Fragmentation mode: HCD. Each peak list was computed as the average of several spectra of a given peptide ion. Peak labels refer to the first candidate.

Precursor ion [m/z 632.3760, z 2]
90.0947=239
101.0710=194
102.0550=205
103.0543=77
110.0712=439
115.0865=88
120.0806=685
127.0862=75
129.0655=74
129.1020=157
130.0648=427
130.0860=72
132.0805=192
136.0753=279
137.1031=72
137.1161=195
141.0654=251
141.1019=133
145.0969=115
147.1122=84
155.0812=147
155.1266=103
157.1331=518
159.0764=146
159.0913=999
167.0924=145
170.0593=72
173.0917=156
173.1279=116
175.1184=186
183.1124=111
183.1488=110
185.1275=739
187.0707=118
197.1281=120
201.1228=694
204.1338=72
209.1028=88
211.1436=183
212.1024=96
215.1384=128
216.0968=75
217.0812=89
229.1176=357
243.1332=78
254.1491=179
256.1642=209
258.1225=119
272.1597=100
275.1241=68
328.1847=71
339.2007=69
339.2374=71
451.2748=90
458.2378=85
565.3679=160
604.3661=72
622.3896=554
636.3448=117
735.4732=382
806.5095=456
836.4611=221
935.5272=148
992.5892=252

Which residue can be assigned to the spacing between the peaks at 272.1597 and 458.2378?
Subtraction gives 186.0781, which matches the residue mass of tryptophan (W) (186.0793).

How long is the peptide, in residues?
Residue count: 12.

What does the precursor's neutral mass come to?
M = (m/z − 1.00728) × 2 = 1262.737 Da.

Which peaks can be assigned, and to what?
- 141.0654: b2-H2O
- 159.0764: b2
- 159.0913: Imm-W
- 185.1275: y1
- 254.1491: b3-H2O
- 256.1642: y2
- 272.1597: b3
- 339.2007: internal ALGP
- 458.2378: b4
- 565.3679: y5
- 622.3896: y6
- 735.4732: y7
- 806.5095: y8
- 992.5892: y9

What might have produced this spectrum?
ASIWALGPLVAR(+10.01) (confidence 99%)

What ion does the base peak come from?
m/z 159.0913 is identified as Imm-W, representing the immonium ion of tryptophan.

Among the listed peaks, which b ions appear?
b2, b3 and b4.